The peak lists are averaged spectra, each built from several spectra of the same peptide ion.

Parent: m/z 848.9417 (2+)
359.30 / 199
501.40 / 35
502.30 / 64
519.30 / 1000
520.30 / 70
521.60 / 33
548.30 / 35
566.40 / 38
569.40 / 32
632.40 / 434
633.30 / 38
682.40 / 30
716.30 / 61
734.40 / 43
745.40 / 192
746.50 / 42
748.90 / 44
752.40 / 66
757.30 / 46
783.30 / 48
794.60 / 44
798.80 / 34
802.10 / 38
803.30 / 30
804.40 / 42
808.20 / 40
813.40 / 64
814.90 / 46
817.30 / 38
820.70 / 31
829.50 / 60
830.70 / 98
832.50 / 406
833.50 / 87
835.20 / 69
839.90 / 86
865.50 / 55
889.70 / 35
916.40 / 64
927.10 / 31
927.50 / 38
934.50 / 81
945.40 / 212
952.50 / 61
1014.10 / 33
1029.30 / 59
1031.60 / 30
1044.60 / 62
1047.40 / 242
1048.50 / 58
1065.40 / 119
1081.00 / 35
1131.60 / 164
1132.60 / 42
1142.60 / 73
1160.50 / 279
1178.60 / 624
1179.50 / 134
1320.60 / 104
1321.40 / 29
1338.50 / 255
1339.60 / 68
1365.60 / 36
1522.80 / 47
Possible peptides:
1. IAM(+15.99)SFSVLSLIC(+57.02)PSR, 0.99
Modified residues: oxidation on M3 and carbamidomethylation on C12
Theoretical neutral mass: 1695.8688 Da
Explained intensity: 80%
Backbone bonds with an ion: 10 of 14
Source protein: Pentafunctional AROM polypeptide (aro1, Q9P7R0)
Species: Schizosaccharomyces pombe
Assigned peaks:
359.30: y3
502.30: y4-17
519.30: y4
520.30: y4 M+1
548.30: b5-18
632.40: y5
633.30: y5 M+1
734.40: b7-18
745.40: y6
746.50: y6 M+1
752.40: b7
832.50: y7
833.50: y7 M+1
839.90: parent-18^2
865.50: b8
927.50: y8-18
934.50: b9-18
945.40: y8
952.50: b9
1044.60: y9
1047.40: b10-18
1048.50: b10-18 M+1
1065.40: b10
1131.60: y10
1132.60: y10 M+1
1160.50: b11-18
1178.60: b11
1179.50: b11 M+1
1320.60: b12-18
1321.40: b12-18 M+1
1338.50: b12
1339.60: b12 M+1
1365.60: y12
1522.80: b14

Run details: Source organism: Schizosaccharomyces pombe. The peptide ions were fragmented by CID. MS2 resolution: low (0.5 m/z tolerance).